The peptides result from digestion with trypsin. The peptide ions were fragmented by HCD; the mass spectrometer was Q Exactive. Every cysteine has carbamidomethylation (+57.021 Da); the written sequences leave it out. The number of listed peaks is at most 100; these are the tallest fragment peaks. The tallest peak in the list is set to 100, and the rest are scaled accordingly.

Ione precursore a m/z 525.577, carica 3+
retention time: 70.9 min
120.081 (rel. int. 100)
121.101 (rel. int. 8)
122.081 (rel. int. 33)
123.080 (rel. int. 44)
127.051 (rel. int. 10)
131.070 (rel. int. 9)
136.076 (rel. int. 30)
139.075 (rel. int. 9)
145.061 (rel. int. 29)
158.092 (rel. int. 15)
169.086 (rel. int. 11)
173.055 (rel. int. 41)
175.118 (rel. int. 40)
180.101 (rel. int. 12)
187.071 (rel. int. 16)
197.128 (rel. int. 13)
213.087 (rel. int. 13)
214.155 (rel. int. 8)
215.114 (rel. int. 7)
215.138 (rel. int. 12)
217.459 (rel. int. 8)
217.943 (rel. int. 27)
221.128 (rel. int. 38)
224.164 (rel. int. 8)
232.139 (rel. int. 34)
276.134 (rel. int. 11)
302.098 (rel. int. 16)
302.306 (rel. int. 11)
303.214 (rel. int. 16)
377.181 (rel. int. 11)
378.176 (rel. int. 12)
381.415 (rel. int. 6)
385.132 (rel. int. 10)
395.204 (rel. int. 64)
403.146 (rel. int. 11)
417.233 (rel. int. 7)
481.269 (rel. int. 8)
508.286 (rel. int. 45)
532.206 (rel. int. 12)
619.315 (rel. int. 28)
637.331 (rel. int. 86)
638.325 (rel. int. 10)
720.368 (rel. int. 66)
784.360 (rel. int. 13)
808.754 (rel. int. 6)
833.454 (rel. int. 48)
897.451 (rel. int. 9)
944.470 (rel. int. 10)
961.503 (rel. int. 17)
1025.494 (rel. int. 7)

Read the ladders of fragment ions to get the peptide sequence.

The neutral mass is 1573.709 Da for the 3+ precursor at m/z 525.577.

y ions, from the C-terminus, starting at water plus a proton (19.018):
y1 175.118: +156.100 = R
y2 232.139: +57.021 = G
y3 395.204: +163.065 = Y
y4 508.286: +113.082 = L/I
y5 637.331: +129.045 = E
y6 784.360: +147.029 = M(+15.99)
y7 897.451: +113.091 = L/I
y8 1025.494: +128.043 = Q
From: last y ion; to: whole peptide (MH+); difference: 549.22 = an unresolved gap

The b ions, taken from the N-terminus, build up from a proton (1.007):
b2 173.055: +172.048 = perhaps D + G (order unknown)
b3 302.098: +129.043 = E
b4 403.146: +101.048 = T

Given the precursor mass, the b ion at 403.146 and the y ion at 1025.494 break bonds that are 147.08 apart: F

Partial sequence: [172.048 Da]ETFQLM(ox)ELYGR. Leu and Ile weigh the same, so both are written L.

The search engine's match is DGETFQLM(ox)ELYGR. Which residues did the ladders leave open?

172.048 = DG (calculated 172.048)
The whole peptide comes to 1573.708 Da, against 1573.709 measured.

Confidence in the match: very high
Fragment assignments: 120.081: Imm-F | 136.076: Imm-Y | 145.061: a2 | 158.092: y1-NH3 | 173.055: b2 | 175.118: y1 | 187.071: int(GE) | 215.114: y2-NH3 | 232.139: y2 | 276.134: int(FQ) | 302.098: b3 | 377.181: int(TFQ) | 378.176: y3-NH3 | 385.132: b4-H2O | 395.204: y3 | 403.146: b4 | 508.286: y4 | 532.206: b5-H2O | 619.315: y5-H2O | 637.331: y5 | 720.368: y6-CH4SO | 784.360: y6 | 833.454: y7-CH4SO | 897.451: y7 | 961.503: y8-CH4SO | 1025.494: y8